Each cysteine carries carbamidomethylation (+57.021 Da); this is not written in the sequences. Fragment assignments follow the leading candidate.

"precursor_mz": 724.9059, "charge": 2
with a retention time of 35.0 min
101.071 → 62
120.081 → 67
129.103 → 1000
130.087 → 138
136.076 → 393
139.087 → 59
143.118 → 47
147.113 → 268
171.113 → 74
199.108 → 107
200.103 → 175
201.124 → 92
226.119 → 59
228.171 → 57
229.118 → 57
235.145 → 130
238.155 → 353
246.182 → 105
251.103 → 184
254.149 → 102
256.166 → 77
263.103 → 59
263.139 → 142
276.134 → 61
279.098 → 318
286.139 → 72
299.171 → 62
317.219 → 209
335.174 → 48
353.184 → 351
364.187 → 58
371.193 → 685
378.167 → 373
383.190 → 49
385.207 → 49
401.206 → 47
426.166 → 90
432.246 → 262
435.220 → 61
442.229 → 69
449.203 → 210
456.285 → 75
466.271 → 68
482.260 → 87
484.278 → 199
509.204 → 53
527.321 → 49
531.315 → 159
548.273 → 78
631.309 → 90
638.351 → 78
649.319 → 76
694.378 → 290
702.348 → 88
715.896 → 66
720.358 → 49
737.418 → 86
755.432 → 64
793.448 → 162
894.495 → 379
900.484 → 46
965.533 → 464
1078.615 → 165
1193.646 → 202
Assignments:
m/z 129.103: y1-18
m/z 130.087: y1-17
m/z 136.076: Y immonium
m/z 143.118: internal AV-28
m/z 147.113: y1
m/z 171.113: internal AV
m/z 201.124: internal TV
m/z 228.171: a2
m/z 229.118: internal DL
m/z 235.145: internal VY-28
m/z 238.155: b2-18
m/z 246.182: y2
m/z 256.166: b2
m/z 263.139: internal VY
m/z 286.139: internal VDA
m/z 317.219: y3
m/z 353.184: b3-18
m/z 364.187: internal TVY
m/z 371.193: b3
m/z 378.167: internal YVD
m/z 385.207: internal VDAV
m/z 401.206: internal DLAT
m/z 432.246: y4
m/z 449.203: internal YVDA
m/z 456.285: a4
m/z 466.271: b4-18
m/z 484.278: b4
m/z 531.315: y5
m/z 638.351: b6-18
m/z 694.378: y6
m/z 715.896: parent-18^2
m/z 737.418: b7-18
m/z 755.432: b7
m/z 793.448: y7
m/z 894.495: y8
m/z 900.484: b8-18
m/z 965.533: y9
m/z 1078.615: y10
m/z 1193.646: y11
Proposed peptide: (fo)-VKDLATVYVDAVK
Match confidence: probable
Calculated mass: 1447.7922 Da | Bonds covered: 11 of 12 | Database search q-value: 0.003 | Precursor neutral mass: 1447.797 Da | Order not shown by the fragments: V1-K2

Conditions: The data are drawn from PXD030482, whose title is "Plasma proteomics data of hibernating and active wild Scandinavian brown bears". This sample is of Ursus arctos arctos origin. The sample: material: blood plasma (EDTA); extract: 50K MWCO filter permeate. Peptides were produced with trypsin as the protease. These are HCD spectra acquired on Q Exactive HF.